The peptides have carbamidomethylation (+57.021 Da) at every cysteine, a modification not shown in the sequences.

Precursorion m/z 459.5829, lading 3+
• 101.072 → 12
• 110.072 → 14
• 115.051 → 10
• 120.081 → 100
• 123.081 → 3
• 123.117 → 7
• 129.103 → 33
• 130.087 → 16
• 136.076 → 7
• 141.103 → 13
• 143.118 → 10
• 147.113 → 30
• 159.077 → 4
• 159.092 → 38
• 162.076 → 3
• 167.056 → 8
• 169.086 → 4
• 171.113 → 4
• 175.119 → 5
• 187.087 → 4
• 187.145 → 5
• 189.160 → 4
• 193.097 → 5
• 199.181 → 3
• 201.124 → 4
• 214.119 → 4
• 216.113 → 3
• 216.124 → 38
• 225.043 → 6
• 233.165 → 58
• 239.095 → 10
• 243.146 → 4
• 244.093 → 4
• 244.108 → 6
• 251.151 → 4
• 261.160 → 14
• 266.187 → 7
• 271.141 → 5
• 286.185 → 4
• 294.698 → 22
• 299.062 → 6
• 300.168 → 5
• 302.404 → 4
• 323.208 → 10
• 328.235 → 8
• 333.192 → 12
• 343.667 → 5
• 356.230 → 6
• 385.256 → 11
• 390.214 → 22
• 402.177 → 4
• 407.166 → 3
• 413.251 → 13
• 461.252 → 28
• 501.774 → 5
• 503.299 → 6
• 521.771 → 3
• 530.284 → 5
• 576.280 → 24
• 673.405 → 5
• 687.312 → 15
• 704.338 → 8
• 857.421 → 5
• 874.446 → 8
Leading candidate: FLK(+114.04)GLQDAGWK - 99%
Chemical formula: C64H97N17O17
Monoisotopic mass: 1375.7248 Da
Share of listed intensity explained: 66%
Cleavages seen: 8 of 10
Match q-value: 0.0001
Source protein: RUS family member 1 (RUSF1, Q96GQ5)
Protein positions: 434-444
Neutral mass: 1375.727 Da
Order not shown by the fragments: F1-L2, G4-L5
Ions assigned: 147.113 y1, 333.192 y2, 390.214 y3, 461.252 y4, 576.280 y5, 704.338 y6, 874.446 y8, 261.160 b2, 503.299 b3, 673.405 b5, 129.103 y1-H2O, 130.087 y1-NH3, 687.312 y6-NH3, 343.667 y6-H2O²⁺, 857.421 y8-NH3, 233.165 a2, 143.118 int(GL-CO), 171.113 int(GL), 216.113 int(GW-CO), 244.093 int(QD), 244.108 int(GW), 300.168 int(K(+114.04)G), 328.235 int(LK(+114.04)-CO), 356.230 int(LK(+114.04)), 413.251 int(LK(+114.04)G), 101.072 imm Q, 120.081 imm F, 159.092 imm W

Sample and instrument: Derived from Homo sapiens. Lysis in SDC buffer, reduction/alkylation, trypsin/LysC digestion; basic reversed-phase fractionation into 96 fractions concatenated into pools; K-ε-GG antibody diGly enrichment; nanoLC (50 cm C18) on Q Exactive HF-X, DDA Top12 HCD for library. Sample details: strain: U2OS; material: cells; treatment: MG132 (proteasome inhibitor); dose: 10 µM; time: 4 h; medium: DMEM with 10% fetal bovine serum; extract: diGly (K-ε-GG) antibody enrichment; fraction: pool P2. Enzymatic digestion was performed using trypsin. Tandem mass spectra were obtained by HCD.